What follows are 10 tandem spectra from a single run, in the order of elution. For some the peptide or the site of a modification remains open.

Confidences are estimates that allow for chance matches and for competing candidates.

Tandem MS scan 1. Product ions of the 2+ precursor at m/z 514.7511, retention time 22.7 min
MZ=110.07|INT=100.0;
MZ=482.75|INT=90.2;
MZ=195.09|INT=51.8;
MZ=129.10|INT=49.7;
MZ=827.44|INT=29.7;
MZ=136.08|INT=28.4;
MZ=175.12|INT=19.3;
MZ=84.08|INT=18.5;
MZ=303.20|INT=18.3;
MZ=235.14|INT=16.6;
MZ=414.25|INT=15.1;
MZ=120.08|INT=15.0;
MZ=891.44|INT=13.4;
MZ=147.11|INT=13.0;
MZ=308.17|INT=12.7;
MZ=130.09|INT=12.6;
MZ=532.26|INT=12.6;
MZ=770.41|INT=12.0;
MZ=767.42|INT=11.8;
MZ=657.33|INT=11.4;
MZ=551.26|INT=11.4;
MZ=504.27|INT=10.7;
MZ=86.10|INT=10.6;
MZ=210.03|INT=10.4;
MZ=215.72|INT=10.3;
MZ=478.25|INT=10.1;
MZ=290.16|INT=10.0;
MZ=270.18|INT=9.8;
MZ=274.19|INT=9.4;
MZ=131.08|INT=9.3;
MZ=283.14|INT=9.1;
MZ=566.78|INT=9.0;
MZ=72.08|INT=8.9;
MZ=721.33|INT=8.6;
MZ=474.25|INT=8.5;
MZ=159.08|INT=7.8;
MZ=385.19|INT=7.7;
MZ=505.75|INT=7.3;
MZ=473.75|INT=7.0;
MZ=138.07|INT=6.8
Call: HGIQDVGM(ox)R
Conf.: 0.99
Competing matches: none close
Modifications: oxidation on M8; Calculated mass: 1027.4869 Da; Bond coverage: 5 of 8; Neutral mass: 1027.488 Da; Stretches of unproven order: Q4-D5, V6-M8
Marked peaks: y1+ at 175.12, y4+ at 478.25, y6+ at 721.33, y8+ at 891.44, b2+ at 195.09, b3+ at 308.17, b5+ at 551.26, y4-CH4SO+ at 414.25, y6-CH4SO+ at 657.33, y7-CH4SO+ at 770.41, y8-CH4SO+ at 827.44, b3-H2O+ at 290.16, prec-CH4SO++ at 482.75, imm V at 72.08, imm L/I at 86.10, imm H at 110.07

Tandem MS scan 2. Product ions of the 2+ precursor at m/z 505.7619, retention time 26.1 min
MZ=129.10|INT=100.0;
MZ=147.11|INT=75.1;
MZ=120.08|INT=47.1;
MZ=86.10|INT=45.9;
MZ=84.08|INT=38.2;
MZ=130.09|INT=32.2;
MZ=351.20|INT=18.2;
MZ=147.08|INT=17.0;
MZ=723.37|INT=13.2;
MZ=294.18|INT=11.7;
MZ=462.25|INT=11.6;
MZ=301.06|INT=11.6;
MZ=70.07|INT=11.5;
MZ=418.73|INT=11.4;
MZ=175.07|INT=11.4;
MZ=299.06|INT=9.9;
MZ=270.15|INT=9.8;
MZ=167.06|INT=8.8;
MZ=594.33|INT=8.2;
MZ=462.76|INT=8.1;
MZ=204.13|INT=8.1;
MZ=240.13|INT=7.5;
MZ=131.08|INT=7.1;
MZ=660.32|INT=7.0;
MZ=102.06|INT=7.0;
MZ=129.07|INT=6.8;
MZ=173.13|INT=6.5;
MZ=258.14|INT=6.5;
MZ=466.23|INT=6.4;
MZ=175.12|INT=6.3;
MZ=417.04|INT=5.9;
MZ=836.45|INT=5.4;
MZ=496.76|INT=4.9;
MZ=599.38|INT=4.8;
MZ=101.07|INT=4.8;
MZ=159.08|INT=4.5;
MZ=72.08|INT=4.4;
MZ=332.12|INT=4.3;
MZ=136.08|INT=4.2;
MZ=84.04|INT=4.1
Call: SSLEKDFGK
Conf.: 0.99
Competing matches: none close
Modifications: none; Calculated mass: 1009.5080 Da; Bond coverage: 8 of 8; Neutral mass: 1009.509 Da; Stretches of unproven order: none
Marked peaks: y1+ at 147.11, y2+ at 204.13, y3+ at 351.20, y4+ at 466.23, y5+ at 594.33, y6+ at 723.37, y7+ at 836.45, y7++ at 418.73, y8++ at 462.25, b2+ at 175.07, b6+ at 660.32, y1-H2O+ at 129.10, y1-NH3+ at 130.09, b3-H2O+ at 270.15, a2+ at 147.08, prec-H2O++ at 496.76, EK-H2O internal at 240.13, EK internal at 258.14, imm E-H2O at 84.04, imm K-NH3 at 84.08, imm L/I at 86.10, imm E at 102.06, imm F at 120.08

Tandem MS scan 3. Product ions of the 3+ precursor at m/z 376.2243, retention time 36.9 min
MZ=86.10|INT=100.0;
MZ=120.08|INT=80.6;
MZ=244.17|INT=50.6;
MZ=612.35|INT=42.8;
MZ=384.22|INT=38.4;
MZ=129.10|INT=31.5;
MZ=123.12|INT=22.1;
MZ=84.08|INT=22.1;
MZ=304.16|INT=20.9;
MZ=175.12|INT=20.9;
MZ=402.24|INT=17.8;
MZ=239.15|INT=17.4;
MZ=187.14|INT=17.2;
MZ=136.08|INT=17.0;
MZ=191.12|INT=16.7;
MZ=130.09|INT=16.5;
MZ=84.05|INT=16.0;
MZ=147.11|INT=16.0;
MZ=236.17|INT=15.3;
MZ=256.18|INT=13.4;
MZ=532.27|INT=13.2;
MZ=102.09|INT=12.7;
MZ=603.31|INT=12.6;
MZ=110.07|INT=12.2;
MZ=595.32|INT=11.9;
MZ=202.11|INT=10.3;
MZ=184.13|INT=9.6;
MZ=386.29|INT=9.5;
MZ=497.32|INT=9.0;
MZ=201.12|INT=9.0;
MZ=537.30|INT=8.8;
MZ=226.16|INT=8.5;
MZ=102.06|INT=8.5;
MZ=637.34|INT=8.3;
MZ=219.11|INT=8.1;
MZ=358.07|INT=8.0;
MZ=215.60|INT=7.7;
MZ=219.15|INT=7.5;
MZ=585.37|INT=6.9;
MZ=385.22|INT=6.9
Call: VRLQDLGTPK
Conf.: 0.99
Competing matches: none close
Modifications: none; Calculated mass: 1125.6506 Da; Bond coverage: 6 of 9; Neutral mass: 1125.651 Da; Stretches of unproven order: V1-R2, L3-Q4, G7-T8
Marked peaks: y1+ at 147.11, y2+ at 244.17, y4+ at 402.24, b2+ at 256.18, b4+ at 497.32, b5+ at 612.35, y1-H2O+ at 129.10, y1-NH3+ at 130.09, y2-H2O+ at 226.16, y4-H2O+ at 384.22, b2-NH3+ at 239.15, b2-NH3++ at 120.08, b5-NH3+ at 595.32, imm Q-NH3 at 84.05, imm K-NH3 at 84.08, imm L/I at 86.10

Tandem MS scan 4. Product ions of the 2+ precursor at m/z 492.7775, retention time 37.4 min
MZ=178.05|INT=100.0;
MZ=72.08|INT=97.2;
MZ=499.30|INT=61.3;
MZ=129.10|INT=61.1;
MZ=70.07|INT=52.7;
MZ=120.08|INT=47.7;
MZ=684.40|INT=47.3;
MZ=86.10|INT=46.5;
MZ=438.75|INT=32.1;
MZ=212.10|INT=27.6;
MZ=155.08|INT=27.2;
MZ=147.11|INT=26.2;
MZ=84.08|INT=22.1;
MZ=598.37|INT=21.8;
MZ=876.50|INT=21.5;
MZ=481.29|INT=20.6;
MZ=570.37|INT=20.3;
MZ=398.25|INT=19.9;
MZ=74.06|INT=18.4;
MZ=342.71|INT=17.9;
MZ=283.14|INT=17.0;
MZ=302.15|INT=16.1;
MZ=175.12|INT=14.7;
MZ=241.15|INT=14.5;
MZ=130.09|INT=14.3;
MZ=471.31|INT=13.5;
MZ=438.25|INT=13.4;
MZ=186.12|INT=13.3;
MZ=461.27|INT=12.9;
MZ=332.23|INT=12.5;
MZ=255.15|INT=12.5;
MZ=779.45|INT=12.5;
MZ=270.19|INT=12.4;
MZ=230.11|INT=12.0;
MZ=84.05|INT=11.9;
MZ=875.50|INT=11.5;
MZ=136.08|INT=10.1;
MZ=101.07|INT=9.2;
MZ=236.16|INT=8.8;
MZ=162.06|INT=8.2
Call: GATAPVAELR
Conf.: 0.90
Competing matches: none close
Modifications: none; Calculated mass: 983.5400 Da; Bond coverage: 3 of 9; Neutral mass: 983.540 Da; Stretches of unproven order: G1-T3, P5-L9
Marked peaks: y1+ at 175.12, y6+ at 684.40, y6++ at 342.71, b3+ at 230.11, b3-H2O+ at 212.10, b4-H2O+ at 283.14, a2+ at 101.07, imm P at 70.07, imm V at 72.08, imm T at 74.06, imm E-H2O at 84.05, imm L/I at 86.10
Further peaks fit a co-eluting peptide: RLQTVPGFIEGKK (3+, m/z 491.62): y1+ at 147.11, b2+ at 270.19, y3+ at 332.23, b3+ at 398.25, y4+ at 461.27, b4+ at 499.30, b5+ at 598.37, y8+ at 875.50

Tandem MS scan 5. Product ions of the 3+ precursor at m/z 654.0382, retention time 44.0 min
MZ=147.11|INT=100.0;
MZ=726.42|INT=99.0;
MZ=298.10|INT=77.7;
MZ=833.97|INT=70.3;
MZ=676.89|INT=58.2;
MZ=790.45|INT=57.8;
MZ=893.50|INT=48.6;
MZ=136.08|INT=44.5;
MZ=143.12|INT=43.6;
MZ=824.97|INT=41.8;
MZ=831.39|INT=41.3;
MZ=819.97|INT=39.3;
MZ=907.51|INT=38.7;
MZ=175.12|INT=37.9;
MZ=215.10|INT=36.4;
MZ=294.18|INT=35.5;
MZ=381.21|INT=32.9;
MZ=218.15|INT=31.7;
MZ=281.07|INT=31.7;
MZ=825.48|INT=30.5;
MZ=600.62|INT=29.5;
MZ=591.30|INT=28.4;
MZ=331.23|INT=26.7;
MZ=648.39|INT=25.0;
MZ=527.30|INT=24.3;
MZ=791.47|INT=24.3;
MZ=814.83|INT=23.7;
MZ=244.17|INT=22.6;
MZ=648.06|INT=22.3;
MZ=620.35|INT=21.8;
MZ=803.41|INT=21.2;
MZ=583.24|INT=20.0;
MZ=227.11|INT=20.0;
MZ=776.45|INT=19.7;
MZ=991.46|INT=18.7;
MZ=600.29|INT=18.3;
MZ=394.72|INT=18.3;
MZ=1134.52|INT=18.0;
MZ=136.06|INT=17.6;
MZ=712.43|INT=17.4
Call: SRVVTVTGPRGELVQSFK
Conf.: 0.90
Competing matches: none close
Modifications: none; Calculated mass: 1959.0902 Da; Bond coverage: 6 of 17; Neutral mass: 1959.093 Da; Stretches of unproven order: S1-E12
Marked peaks: y1+ at 147.11, y2+ at 294.18, y3+ at 381.21, b12++ at 620.35, b13++ at 676.89, b14++ at 726.42, b15++ at 790.45, b16++ at 833.97, b17++ at 907.51, b2-NH3+ at 227.11, b16-H2O++ at 824.97

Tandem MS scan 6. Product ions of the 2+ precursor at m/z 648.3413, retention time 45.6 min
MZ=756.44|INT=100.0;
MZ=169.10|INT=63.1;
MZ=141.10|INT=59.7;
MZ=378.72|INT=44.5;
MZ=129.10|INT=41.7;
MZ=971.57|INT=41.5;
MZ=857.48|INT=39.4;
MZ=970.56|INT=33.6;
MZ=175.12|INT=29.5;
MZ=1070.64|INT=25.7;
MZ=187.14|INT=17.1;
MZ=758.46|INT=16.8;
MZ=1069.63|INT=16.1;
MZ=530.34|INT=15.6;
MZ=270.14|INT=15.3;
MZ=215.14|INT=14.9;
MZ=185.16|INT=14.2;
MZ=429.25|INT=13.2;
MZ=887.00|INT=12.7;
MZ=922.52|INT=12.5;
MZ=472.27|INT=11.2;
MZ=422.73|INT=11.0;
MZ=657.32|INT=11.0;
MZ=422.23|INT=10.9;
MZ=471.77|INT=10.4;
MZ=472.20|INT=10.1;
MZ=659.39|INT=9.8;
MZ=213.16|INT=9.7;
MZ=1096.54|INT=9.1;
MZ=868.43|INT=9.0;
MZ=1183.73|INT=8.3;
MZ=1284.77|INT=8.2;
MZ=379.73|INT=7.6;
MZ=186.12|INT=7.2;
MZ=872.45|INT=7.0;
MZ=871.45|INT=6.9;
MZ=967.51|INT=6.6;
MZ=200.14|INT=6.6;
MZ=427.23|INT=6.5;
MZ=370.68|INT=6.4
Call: AKEVFQDVGFR
Conf.: 0.85
Competing matches: none close
Modifications: none; Calculated mass: 1294.6670 Da; Bond coverage: 4 of 10; Neutral mass: 1294.668 Da; Stretches of unproven order: A1-K2, F5-F10
Marked peaks: y1+ at 175.12, y7+ at 868.43, y8+ at 967.51, y9+ at 1096.54, b2+ at 200.14

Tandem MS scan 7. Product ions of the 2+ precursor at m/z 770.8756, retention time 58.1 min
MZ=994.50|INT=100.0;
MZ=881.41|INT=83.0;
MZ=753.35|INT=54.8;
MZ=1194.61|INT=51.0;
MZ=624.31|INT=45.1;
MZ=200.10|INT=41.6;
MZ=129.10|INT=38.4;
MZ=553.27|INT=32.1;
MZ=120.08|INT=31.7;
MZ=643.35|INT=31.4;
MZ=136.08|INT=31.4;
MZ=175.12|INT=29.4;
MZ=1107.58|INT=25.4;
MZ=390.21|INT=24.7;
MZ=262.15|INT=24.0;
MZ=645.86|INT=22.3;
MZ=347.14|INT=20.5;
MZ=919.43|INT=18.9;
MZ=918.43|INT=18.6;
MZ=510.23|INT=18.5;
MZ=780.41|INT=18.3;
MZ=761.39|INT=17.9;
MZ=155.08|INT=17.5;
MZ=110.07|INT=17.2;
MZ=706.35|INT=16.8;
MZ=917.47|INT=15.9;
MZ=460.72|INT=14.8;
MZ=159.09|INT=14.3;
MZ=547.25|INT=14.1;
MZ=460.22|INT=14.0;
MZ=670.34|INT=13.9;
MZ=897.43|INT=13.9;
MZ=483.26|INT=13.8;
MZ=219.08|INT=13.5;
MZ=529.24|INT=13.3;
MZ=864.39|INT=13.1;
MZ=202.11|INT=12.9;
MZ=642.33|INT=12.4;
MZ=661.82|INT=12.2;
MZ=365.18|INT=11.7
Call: GAAM(ox)SLLQEAYQSR
Conf.: 0.99
Competing matches: none close
Modifications: oxidation on M4; Calculated mass: 1539.7351 Da; Bond coverage: 11 of 13; Neutral mass: 1539.737 Da; Stretches of unproven order: G1-A3
Marked peaks: y1+ at 175.12, y2+ at 262.15, y3+ at 390.21, y4+ at 553.27, y5+ at 624.31, y6+ at 753.35, y7+ at 881.41, y8+ at 994.50, y9+ at 1107.58, y10+ at 1194.61, b3+ at 200.10, b4+ at 347.14, b6+ at 547.25, y7-NH3+ at 864.39, b6-CH4SO+ at 483.26, b6-H2O+ at 529.24, b7-H2O+ at 642.33, AM(ox) internal at 219.08, imm Y at 136.08

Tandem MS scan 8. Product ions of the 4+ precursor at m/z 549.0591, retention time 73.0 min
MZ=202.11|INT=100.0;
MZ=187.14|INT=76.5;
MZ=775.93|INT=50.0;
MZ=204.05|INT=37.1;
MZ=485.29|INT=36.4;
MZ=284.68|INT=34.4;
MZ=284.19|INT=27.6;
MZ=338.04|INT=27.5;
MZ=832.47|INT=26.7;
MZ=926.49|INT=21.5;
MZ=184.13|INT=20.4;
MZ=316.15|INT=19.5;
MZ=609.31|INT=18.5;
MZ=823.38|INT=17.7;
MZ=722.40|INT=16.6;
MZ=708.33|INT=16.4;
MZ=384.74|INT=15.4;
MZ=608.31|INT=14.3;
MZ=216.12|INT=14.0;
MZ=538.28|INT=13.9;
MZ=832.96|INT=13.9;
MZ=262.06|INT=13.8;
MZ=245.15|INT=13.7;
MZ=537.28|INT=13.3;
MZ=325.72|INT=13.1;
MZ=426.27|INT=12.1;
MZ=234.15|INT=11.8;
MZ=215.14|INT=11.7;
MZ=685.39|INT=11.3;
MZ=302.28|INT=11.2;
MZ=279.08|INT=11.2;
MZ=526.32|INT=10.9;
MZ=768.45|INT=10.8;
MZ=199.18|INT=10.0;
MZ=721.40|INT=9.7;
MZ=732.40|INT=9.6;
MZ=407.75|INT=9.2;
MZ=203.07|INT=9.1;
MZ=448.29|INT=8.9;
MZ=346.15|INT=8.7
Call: TISDLISVELRDNKIYVSK
Conf.: 0.60
Competing matches: none close
Neutral mass: 2192.207 Da
Marked peaks: y2+ at 234.15, y13++ at 775.93, y14++ at 832.47, b2+ at 215.14, a2+ at 187.14, ISD internal at 316.15

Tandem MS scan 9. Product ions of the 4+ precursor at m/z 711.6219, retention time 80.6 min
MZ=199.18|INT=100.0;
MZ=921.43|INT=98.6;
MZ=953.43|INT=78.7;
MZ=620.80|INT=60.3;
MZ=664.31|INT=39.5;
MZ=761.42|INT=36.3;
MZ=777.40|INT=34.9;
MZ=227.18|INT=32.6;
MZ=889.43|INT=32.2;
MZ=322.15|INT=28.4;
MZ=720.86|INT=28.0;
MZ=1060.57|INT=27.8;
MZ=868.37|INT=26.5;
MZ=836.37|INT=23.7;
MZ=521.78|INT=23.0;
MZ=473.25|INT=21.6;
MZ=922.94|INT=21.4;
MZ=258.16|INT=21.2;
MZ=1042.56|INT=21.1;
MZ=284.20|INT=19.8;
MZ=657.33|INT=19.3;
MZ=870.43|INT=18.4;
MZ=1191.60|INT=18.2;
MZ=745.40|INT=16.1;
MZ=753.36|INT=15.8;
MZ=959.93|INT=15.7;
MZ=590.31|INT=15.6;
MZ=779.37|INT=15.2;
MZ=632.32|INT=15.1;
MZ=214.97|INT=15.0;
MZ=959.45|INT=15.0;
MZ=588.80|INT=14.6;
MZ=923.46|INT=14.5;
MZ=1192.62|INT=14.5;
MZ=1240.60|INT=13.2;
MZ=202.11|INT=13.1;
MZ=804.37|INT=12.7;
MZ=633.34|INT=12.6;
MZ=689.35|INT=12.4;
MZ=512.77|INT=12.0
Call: KGELSVFPTTMVLLSPC(cam)LHM(ox)LPNSR
Conf.: 0.90
Competing matches: none close
Modifications: carbamidomethylation on C17 and oxidation on M20; Calculated mass: 2842.4544 Da; Bond coverage: 9 of 24; Neutral mass: 2842.458 Da; Stretches of unproven order: K1-F7, P8-T10, P16-L18, H19-L21, P22-R25
Marked peaks: y4+ at 473.25, y7+ at 870.43, y10+ at 1240.60, y10++ at 620.80, y11++ at 664.31, y12++ at 720.86, y13++ at 777.40, b7+ at 761.42, b10+ at 1060.57, b11+ at 1191.60, y10-CH4SO++ at 588.80, y11-CH4SO++ at 632.32, y13-CH4SO++ at 745.40, b10-H2O+ at 1042.56, b10-H2O++ at 521.78

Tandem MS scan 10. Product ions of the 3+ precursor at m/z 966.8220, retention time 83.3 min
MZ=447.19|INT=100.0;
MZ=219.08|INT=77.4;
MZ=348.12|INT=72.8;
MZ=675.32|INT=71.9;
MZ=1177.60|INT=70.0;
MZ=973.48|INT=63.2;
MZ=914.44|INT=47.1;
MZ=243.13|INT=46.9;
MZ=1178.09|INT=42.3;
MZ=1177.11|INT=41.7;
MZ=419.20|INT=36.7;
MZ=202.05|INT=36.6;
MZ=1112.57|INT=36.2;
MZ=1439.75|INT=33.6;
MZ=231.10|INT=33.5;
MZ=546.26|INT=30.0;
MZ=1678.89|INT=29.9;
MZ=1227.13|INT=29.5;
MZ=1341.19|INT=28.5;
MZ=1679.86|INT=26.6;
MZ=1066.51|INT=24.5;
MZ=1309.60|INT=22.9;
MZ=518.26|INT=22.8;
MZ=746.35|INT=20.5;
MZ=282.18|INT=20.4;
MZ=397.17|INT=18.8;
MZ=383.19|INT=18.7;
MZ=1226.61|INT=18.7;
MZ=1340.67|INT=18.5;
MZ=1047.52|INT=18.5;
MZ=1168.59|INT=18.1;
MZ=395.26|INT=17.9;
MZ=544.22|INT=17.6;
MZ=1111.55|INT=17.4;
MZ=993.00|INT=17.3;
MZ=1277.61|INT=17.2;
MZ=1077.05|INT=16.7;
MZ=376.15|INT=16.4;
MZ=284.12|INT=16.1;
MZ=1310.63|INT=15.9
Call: AM(ox)EVVPLALLKEYSSEHAPAAPSETEL
Conf.: 0.90
Competing matches: none close
Modifications: oxidation on M2; Calculated mass: 2897.4368 Da; Bond coverage: 7 of 26; Neutral mass: 2897.444 Da; Stretches of unproven order: A1-M2, P6-A18, P19-A20, P22-L27
Marked peaks: y6+ at 675.32, y7+ at 746.35, y9+ at 914.44, y22++ at 1177.11, y23++ at 1226.61, y25++ at 1340.67, b2+ at 219.08, b3+ at 348.12, b4+ at 447.19, b5+ at 546.26, b18++ at 993.00, b20++ at 1077.05, b21++ at 1112.57, y2-H2O+ at 243.13, y22-NH3++ at 1168.59, b3-CH4SO+ at 284.12, b4-CH4SO+ at 383.19, b25-H2O++ at 1310.63, a4+ at 419.20, a5+ at 518.26, ET internal at 231.10, PLA internal at 282.18, M(ox)EV internal at 376.15, PLAL internal at 395.26, PSETE internal at 544.22, y22++ 13C at 1177.60

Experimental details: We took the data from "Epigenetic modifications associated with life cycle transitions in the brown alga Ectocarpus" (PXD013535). The sample comes from Ectocarpus siliculosus. Recorded for this sample: strain: Ec32; material: histones from isolated nuclei; extract: acid-extracted histones, SDS-PAGE gel band, protease digest. Protease: trypsin. Run on Q Exactive HF-X, fragmented with HCD.